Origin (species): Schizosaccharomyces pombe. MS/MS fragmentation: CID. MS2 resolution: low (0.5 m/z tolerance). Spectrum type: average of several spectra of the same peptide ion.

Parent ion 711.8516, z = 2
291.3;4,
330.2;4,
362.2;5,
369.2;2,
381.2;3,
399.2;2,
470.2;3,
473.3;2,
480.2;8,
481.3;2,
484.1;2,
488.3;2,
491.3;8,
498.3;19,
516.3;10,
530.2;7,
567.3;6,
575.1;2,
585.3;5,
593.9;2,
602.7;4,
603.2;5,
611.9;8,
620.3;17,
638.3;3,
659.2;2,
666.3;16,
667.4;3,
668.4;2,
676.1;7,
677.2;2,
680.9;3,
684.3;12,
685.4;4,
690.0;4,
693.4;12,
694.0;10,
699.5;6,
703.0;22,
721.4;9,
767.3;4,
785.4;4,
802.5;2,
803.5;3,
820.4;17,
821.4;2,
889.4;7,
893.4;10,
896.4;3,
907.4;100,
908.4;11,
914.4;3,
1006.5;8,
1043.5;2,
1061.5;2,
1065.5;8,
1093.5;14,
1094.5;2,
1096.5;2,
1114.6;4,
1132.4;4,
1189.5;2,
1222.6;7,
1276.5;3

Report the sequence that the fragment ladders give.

Precursor m/z 711.8516 at 2+ works out to 1421.689 Da neutral mass.

y series | from C-terminus | start H2O + H+ (19.018):
y ion 291.3: +272.3 = an unread stretch
y ion 362.2: +70.9 = A
y ion 491.3: +129.1 = E
y ion 620.3: +129.0 = E
y ion 721.4: +101.1 = T
y ion 820.4: +99.0 = V
y ion 907.4: +87.0 = S
y ion 1006.5: +99.1 = V
y ion 1093.5: +87.0 = S
y ion 1222.6: +129.1 = E
Step from the last y ion to MH+: 200.1 = possibly A + E, or C + P, or L/I + S, or T + V

b ladder (N-terminus first), start = proton (1.007):
b ion 330.2: +329.2 = an unread stretch
b ion 516.3: +186.1 = possibly W, or A + D, or E + G, or S + V
b ion 803.5: +287.2 = possibly M + R, or T + W
b ion 1061.5: +258.0 = perhaps E + E
b ion 1132.4: +70.9 = A
b ion 1189.5: +57.1 = G
b ion 1276.5: +87.0 = S
Subtracting water and the last b ion from MH+: 128.2 = K/Q

These steps get as far as <200.1>ESVSVTEEAGS(K/Q), leaving the gaps open.

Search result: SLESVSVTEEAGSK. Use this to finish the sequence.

200.1 Da is SL, whose residues add up to 200.116.
The whole peptide comes to 1421.689 Da, against 1421.689 measured.

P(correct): 0.99
Annotation: 291.3 y3; 330.2 b3; 362.2 y4; 399.2 b4-H2O; 473.3 y5-H2O; 488.3 a5; 491.3 y5; 498.3 b5-H2O; 516.3 b5; 585.3 b6-H2O; 611.9 y12^2+; 620.3 y6; 684.3 b7-H2O; 685.4 b7-H2O 13C; 703.0 precursor-H2O^2+; 721.4 y7; 785.4 b8-H2O; 802.5 y8-H2O; 803.5 b8; 820.4 y8; 821.4 y8 13C; 889.4 y9-H2O; 907.4 y9; 908.4 y9 13C; 914.4 b9-H2O; 1006.5 y10; 1043.5 b10-H2O; 1061.5 b10; 1093.5 y11; 1094.5 y11 13C; 1114.6 b11-H2O; 1132.4 b11; 1189.5 b12; 1222.6 y12; 1276.5 b13